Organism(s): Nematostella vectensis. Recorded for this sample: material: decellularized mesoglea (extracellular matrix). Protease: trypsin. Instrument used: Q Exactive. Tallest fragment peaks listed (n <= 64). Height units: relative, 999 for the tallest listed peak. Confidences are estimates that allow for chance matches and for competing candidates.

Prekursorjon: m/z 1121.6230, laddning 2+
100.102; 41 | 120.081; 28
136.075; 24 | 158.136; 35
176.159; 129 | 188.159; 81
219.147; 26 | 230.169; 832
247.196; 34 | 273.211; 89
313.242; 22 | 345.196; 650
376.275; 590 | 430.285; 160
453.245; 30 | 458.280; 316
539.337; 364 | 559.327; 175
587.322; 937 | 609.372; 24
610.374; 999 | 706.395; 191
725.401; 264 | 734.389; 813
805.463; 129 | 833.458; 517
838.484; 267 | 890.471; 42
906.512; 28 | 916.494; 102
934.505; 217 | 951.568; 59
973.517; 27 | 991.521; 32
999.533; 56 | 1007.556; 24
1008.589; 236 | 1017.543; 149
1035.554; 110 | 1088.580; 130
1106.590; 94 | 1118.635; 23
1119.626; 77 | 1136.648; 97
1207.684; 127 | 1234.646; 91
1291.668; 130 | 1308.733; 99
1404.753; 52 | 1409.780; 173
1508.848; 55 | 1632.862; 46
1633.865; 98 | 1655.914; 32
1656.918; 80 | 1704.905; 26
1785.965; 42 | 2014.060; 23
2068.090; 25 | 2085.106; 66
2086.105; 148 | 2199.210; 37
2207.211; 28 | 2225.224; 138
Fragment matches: 376.275: y1 | 539.337: y2 | 610.374: y3 | 725.401: y4 | 838.484: y5 | 951.568: y6 | 1008.589: y7 | 1136.648: y8 | 1207.684: y9 | 1308.733: y10 | 1409.780: y11 | 1508.848: y12 | 1655.914: y13 | 345.196: b1 | 458.280: b2 | 587.322: b3 | 734.389: b4 | 833.458: b5 | 934.505: b6 | 1035.554: b7 | 1106.590: b8 | 1234.646: b9 | 1291.668: b10 | 1404.753: b11 | 1632.862: b13 | 1118.635: y8-H2O | 1119.626: y8-NH3 | 916.494: b6-H2O | 1017.543: b7-H2O | 1088.580: b8-H2O | 430.285: a2 | 559.327: a3 | 706.395: a4 | 805.463: a5 | 906.512: a6 | 1007.556: a7 | 120.081: imm F | 136.075: imm Y | 230.169: tag ion
Sequence: [+229.1629]-DLEFVTTAQGILDAYK[+229.1629] (confidence 0.99)
Chemical formula: C97[13C]8H166N20[15N]2O31
Precursor error: +0.7 ppm
Intensity explained: 87%
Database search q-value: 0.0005
Protein: Dipeptidase (NEMVEDRAFT_v1g171453, A7SK00)
Taxon: Nematostella vectensis
Observed mass: 2241.231 Da
Residues the ladder does not order: none